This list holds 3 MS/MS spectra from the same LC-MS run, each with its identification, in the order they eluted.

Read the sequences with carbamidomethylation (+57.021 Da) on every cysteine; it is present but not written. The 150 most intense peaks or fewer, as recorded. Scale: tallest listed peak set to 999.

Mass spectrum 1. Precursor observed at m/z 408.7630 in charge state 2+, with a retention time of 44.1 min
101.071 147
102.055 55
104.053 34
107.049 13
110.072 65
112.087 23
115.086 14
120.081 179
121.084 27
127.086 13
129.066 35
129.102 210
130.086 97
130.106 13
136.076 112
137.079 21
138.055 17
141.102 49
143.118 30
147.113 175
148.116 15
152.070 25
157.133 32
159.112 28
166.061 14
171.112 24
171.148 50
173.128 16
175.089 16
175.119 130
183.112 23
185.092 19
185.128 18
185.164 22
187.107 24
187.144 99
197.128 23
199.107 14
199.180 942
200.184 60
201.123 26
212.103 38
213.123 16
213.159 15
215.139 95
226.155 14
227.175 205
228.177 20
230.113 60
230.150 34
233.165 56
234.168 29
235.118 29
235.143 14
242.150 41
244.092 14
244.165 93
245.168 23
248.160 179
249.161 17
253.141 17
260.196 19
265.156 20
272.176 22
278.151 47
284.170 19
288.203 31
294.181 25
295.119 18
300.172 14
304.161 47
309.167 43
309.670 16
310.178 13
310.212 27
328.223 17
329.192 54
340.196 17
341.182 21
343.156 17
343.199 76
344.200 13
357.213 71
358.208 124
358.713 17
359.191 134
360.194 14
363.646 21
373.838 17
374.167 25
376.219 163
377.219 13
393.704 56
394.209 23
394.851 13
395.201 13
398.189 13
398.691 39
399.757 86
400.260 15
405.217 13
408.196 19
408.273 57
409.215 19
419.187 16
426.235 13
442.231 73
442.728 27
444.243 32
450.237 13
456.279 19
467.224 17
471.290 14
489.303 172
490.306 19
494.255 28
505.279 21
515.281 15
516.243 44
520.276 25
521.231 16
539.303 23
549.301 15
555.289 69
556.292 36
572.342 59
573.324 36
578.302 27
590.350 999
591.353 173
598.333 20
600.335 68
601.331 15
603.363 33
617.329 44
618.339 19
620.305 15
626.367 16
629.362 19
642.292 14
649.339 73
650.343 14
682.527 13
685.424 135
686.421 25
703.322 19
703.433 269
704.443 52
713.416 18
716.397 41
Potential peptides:
  LLTLQTK (99%)
Modified residues: none
Precursor neutral mass: 815.511 Da
Marked peaks: 147.113 -> y1, 248.160 -> y2, 376.219 -> y3, 489.303 -> y4, 590.350 -> y5, 703.433 -> y6, 227.175 -> b2, 328.223 -> b3, 129.102 -> y1-H2O, 130.086 -> y1-NH3, 230.150 -> y2-H2O, 358.208 -> y3-H2O, 359.191 -> y3-NH3, 471.290 -> y4-H2O, 572.342 -> y5-H2O, 573.324 -> y5-NH3, 685.424 -> y6-H2O, 310.212 -> b3-H2O, 199.180 -> a2, 399.757 -> parent-H2O 2+, 187.144 -> int LT-CO, 197.128 -> int LT-H2O, 212.103 -> int QT-H2O, 215.139 -> int LT, 230.113 -> int QT, 242.150 -> int LQ, 343.199 -> int TLQ, 444.243 -> int TLQT, 456.279 -> int LTLQ, 101.071 -> imm(Q), 130.106 -> y1-H2O M+1, 148.116 -> y1 M+1, 200.184 -> a2 M+1, 228.177 -> b2 M+1, 249.161 -> y2 M+1, 344.200 -> int TLQ M+1, 360.194 -> y3-NH3 M+1, 377.219 -> y3 M+1, 400.260 -> parent-H2O 2+ M+1, 490.306 -> y4 M+1, 591.353 -> y5 M+1, 686.421 -> y6-H2O M+1, 704.443 -> y6 M+1

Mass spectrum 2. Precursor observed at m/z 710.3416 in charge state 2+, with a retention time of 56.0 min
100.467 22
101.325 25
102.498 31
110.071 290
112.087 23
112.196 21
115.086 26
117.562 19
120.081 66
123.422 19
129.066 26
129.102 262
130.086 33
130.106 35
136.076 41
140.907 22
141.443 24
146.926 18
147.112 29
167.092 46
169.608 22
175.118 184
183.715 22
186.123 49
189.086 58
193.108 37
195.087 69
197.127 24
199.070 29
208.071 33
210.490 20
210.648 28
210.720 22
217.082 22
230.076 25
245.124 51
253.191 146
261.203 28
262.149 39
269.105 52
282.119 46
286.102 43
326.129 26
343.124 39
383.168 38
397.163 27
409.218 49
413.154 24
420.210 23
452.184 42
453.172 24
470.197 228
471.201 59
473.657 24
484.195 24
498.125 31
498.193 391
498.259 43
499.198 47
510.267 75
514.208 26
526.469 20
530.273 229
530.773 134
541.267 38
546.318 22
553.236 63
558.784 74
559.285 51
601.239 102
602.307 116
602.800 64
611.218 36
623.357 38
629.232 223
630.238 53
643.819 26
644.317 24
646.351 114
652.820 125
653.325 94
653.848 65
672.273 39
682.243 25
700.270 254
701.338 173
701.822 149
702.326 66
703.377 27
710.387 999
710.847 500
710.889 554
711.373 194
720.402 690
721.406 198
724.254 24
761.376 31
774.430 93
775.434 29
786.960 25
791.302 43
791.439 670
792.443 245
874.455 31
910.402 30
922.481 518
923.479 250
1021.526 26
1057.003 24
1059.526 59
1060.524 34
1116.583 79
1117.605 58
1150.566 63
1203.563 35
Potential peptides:
  DTSGHMAPITFSR (99%)
Modified residues: none
Precursor neutral mass: 1418.669 Da
Marked peaks: 175.118 -> y1, 262.149 -> y2, 409.218 -> y3, 510.267 -> y4, 623.357 -> y5, 720.402 -> y6, 791.439 -> y7, 922.481 -> y8, 1059.526 -> y9, 530.273 -> y9 2+, 558.784 -> y10 2+, 602.307 -> y11 2+, 652.820 -> y12 2+, 217.082 -> b2, 498.193 -> b5, 629.232 -> b6, 700.270 -> b7, 910.402 -> b9, 245.124 -> y2-NH3, 703.377 -> y6-NH3, 643.819 -> y12-H2O 2+, 199.070 -> b2-H2O, 286.102 -> b3-H2O, 343.124 -> b4-H2O, 611.218 -> b6-H2O, 189.086 -> a2, 470.197 -> a5, 601.239 -> a6, 672.273 -> a7, 701.338 -> parent-H2O 2+, 701.822 -> parent-NH3 2+, 167.092 -> int GH-CO, 195.087 -> int GH, 269.105 -> int HM, 282.119 -> int SGH, 326.129 -> int GHM, 383.168 -> int TSGH, 397.163 -> int GHMA, 110.071 -> imm(H), 112.087 -> imm(R-NH3), 120.081 -> imm(F), 471.201 -> a5 M+1, 499.198 -> b5 M+1, 530.773 -> y9 2+ M+1, 559.285 -> y10 2+ M+1, 630.238 -> b6 M+1, 644.317 -> y12-H2O 2+ M+1, 653.325 -> y12 2+ M+1, 702.326 -> parent-NH3 2+ M+1, 721.406 -> y6 M+1, 792.443 -> y7 M+1, 923.479 -> y8 M+1, 1060.524 -> y9 M+1

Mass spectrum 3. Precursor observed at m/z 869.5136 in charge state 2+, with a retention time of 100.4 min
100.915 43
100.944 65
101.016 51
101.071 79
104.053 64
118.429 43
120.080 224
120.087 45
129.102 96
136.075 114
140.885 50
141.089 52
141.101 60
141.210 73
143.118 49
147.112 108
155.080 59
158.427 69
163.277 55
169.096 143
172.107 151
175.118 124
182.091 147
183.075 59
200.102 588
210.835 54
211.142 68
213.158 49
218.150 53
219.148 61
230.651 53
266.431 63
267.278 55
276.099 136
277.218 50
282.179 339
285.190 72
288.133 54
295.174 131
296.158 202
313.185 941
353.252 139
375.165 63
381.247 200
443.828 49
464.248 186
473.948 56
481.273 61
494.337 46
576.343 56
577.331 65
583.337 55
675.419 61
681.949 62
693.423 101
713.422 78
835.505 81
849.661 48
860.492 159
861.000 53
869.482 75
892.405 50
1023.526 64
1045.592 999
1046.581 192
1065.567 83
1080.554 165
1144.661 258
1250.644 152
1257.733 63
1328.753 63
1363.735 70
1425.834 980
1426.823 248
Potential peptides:
  QALPALVPMLLETLTK (90%)
Modified residues: none
Precursor neutral mass: 1737.013 Da
Marked peaks: 147.112 -> y1, 1045.592 -> y9, 1144.661 -> y10, 1257.733 -> y11, 1425.834 -> y13, 713.422 -> y13 2+, 200.102 -> b2, 313.185 -> b3, 481.273 -> b5, 693.423 -> b7, 129.102 -> y1-H2O, 182.091 -> b2-H2O, 183.075 -> b2-NH3, 295.174 -> b3-H2O, 296.158 -> b3-NH3, 464.248 -> b5-NH3, 576.343 -> b6-H2O, 577.331 -> b6-NH3, 675.419 -> b7-H2O, 101.071 -> a1, 172.107 -> a2, 285.190 -> a3, 141.101 -> int PA-CO, 169.096 -> int PA, 211.142 -> int LP, 213.158 -> int LV, 282.179 -> int ALP, 381.247 -> int PALV, 104.053 -> imm(M)

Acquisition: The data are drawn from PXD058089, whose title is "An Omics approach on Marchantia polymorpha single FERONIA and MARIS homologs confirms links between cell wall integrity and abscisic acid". The sample comes from Marchantia polymorpha. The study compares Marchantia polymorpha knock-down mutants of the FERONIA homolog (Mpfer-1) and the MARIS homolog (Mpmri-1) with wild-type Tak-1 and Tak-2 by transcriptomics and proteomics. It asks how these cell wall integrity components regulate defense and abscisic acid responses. Recorded for this sample: run type: fraction series; material: thallus with rhizoids; pooled conditions: Tak-1, Tak-2, Mpfer-1, Mpmri-1; extract: strong cation exchange fractionation; fraction: SCX fraction 8. Digest: trypsin. Fragmentation: HCD; instrument: Q Exactive Plus.